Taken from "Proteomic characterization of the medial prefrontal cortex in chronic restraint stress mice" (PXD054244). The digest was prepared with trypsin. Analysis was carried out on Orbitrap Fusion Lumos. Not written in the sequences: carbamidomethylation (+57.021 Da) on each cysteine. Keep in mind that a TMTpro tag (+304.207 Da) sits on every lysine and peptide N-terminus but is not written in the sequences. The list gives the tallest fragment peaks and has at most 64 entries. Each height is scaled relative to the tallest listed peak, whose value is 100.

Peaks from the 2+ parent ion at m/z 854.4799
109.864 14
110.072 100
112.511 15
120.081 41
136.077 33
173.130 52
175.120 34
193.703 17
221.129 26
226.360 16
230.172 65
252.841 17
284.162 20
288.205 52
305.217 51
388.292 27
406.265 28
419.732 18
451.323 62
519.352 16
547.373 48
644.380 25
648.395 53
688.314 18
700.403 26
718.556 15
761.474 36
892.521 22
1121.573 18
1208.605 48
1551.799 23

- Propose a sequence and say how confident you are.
  TIELMYSDK
ID confidence: confident, 99%

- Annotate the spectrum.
  451.323 [y1] | 406.265 [b1] | 519.352 [b2] | 648.395 [b3] | 761.474 [b4] | 892.521 [b5] | 136.077 [Y immonium] | 305.217 [intact tag]